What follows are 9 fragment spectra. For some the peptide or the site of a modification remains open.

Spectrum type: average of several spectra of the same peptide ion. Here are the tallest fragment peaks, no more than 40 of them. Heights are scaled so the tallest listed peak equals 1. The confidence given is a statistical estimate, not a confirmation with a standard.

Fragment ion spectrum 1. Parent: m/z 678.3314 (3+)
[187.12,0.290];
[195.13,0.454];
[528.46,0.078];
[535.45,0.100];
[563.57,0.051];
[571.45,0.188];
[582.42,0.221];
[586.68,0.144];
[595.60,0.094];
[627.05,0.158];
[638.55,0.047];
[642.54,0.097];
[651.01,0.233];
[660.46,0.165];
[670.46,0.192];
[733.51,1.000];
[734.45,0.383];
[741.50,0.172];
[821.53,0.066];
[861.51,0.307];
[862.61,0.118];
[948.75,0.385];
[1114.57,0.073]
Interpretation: HGSVVSGPQDHAQPSSSSIR (90%)
Mods: none; Share of listed intensity explained: 65%; Bond coverage: 5 of 19
Marked peaks: {"b2+": 195.13, "y10++": 535.45, "b12++": 586.68, "y19-H2O+++ or y19-NH3+++": 627.05, "b13++": 651.01, "y7+": 733.51, "y7+ 13C": 734.45, "y8+": 861.51, "y8+ 13C": 862.61, "y19++": 948.75}

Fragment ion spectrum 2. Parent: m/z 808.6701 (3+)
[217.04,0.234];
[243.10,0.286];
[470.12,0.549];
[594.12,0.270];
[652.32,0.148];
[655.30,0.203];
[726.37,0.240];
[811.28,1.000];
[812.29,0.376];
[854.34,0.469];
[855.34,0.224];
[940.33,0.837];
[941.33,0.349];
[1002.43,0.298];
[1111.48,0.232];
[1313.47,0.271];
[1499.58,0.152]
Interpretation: KAPDDAAQGAGEDEEEAFDDESK (60%); alternatively something else (40%)
Marked peaks: {"y2-NH3+": 217.04, "b7-NH3+": 652.32, "y7+": 811.28, "y7+ 13C": 812.29, "b9+": 854.34, "b9+ 13C": 855.34, "y8+": 940.33, "y8+ 13C": 941.33, "b12+": 1111.48, "y11+": 1313.47, "y13+": 1499.58}

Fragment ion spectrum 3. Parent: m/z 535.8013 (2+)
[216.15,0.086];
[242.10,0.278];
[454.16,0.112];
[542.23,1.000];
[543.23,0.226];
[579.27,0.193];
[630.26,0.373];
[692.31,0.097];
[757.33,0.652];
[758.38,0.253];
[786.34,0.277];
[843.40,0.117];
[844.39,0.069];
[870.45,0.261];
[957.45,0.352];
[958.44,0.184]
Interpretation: ISLQSPAGAAR (90%)
Mods: none; Share of listed intensity explained: 65%; Bond coverage: 4 of 10
Marked peaks: {"y6+": 542.23, "y6+ 13C": 543.23, "y8+": 757.33, "y8+ 13C": 758.38, "y9+": 870.45, "y10+": 957.45, "y10+ 13C": 958.44}

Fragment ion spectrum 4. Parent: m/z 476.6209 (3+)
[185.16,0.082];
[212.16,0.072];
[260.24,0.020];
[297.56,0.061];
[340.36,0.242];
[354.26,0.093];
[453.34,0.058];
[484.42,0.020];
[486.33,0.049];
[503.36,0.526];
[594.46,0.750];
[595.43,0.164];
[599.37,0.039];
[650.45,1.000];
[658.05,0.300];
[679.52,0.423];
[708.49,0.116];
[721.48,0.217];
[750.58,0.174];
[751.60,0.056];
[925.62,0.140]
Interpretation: ILRPNLAFLQSR (90%)
Mods: none; Share of listed intensity explained: 76%; Bond coverage: 5 of 11
Marked peaks: {"b5++": 297.56, "b6++": 354.26, "y4-NH3+": 486.33, "y4+": 503.36, "b5+": 594.46, "b5+ 13C": 595.43, "y5+": 650.45, "y11++": 658.05, "y6+": 721.48, "a7+": 750.58, "b8+": 925.62}

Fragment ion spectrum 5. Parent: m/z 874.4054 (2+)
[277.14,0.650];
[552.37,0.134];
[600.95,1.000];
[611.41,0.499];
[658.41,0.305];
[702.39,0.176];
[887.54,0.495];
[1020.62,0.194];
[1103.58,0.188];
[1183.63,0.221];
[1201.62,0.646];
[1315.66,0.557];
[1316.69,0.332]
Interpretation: FEGVDPTDLYANHNR (90%)
Mods: none; Share of listed intensity explained: 81%; Bond coverage: 6 of 14
Marked peaks: {"b2+": 277.14, "y9++": 552.37, "y10++": 600.95, "y5+": 611.41, "y11++": 658.41, "y7+": 887.54, "y9+": 1103.58, "y10-NH3+": 1183.63, "y11+": 1315.66, "y11+ 13C": 1316.69}

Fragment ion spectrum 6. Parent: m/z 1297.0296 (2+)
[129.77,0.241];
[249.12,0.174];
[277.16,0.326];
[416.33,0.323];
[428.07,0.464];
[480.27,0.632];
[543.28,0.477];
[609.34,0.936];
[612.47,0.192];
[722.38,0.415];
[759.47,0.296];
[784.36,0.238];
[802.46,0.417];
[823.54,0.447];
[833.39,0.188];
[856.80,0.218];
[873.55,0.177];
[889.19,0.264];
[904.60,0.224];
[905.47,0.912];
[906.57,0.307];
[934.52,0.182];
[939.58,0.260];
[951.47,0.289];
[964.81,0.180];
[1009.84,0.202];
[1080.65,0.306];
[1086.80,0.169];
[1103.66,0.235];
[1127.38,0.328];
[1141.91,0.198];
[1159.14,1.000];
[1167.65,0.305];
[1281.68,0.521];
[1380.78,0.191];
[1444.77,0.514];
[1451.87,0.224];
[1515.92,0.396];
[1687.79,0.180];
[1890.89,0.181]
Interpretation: FEPSNEDSGDAYNSEQTLEM[Oxidation]EGK (99%)
Mods: oxidation on M20; Share of listed intensity explained: 55%; Bond coverage: 13 of 22
Marked peaks: {"a2+": 249.12, "b2+": 277.16, "y4+": 480.27, "y5+": 609.34, "y6+": 722.38, "b7-NH3+": 802.46, "y7+": 823.54, "b8-NH3+": 889.19, "y8-NH3+": 934.52, "y8+": 951.47, "y18++": 1009.84, "y9+": 1080.65, "y21++": 1159.14, "y10+": 1167.65, "y11+": 1281.68, "y12+": 1444.77, "y13+": 1515.92, "y15+": 1687.79}

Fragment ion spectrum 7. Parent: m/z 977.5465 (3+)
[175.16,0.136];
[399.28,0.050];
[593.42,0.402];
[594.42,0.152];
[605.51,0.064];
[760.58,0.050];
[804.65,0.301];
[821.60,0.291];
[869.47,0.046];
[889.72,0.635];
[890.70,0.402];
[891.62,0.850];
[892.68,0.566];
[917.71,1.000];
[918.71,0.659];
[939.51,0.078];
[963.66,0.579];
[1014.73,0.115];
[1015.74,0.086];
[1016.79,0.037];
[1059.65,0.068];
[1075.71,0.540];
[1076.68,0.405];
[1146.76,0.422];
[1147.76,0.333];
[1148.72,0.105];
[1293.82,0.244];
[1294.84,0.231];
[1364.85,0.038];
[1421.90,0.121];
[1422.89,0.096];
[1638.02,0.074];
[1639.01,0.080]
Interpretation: IRPLVPQLPPPGEDGAFALAAVQATVFR (90%)
Mods: none; Share of listed intensity explained: 81%; Bond coverage: 11 of 27
Marked peaks: {"y1+": 175.16, "y5+": 593.42, "y5+ 13C": 594.42, "b7+": 804.65, "a8+": 889.72, "y8+": 891.62, "y8+ 13C": 892.68, "b8+": 917.71, "b8+ 13C": 918.71, "b9+": 1014.73, "b9+ 13C": 1015.74, "y10+": 1075.71, "y10+ 13C": 1076.68, "y11+": 1146.76, "y11+ 13C": 1147.76, "y12+": 1293.82, "y12+ 13C": 1294.84, "y13+": 1364.85, "y14+": 1421.90, "y14+ 13C": 1422.89, "b16+": 1638.02, "b16+ 13C": 1639.01}

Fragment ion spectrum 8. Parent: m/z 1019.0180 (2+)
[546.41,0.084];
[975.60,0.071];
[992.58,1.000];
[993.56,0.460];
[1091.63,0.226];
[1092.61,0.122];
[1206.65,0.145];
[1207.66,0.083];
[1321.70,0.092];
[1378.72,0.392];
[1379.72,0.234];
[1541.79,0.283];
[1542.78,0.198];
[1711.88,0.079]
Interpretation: IVIGLYGDDVPQTTENFR (90%)
Mods: none; Share of listed intensity explained: 100%; Bond coverage: 7 of 17
Marked peaks: {"y9++": 546.41, "y8-NH3+": 975.60, "y8+": 992.58, "y8+ 13C": 993.56, "y9+": 1091.63, "y9+ 13C": 1092.61, "y10+": 1206.65, "y10+ 13C": 1207.66, "y11+": 1321.70, "y12+": 1378.72, "y12+ 13C": 1379.72, "y13+": 1541.79, "y13+ 13C": 1542.78, "y15+": 1711.88}

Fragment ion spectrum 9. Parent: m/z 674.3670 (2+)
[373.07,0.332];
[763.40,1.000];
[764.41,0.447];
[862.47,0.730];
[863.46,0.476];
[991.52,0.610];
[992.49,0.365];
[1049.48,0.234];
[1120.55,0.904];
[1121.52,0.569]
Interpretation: INEEVVTQFLR (90%)
Mods: none; Share of listed intensity explained: 90%; Bond coverage: 4 of 10
Marked peaks: {"y6+": 763.40, "y6+ 13C": 764.41, "y7+": 862.47, "y7+ 13C": 863.46, "y8+": 991.52, "y8+ 13C": 992.49, "y9+": 1120.55, "y9+ 13C": 1121.52}

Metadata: The biological material was derived from Zea mays. Fragmentation: HCD. Expect fragment mass errors of up to 0.5 m/z.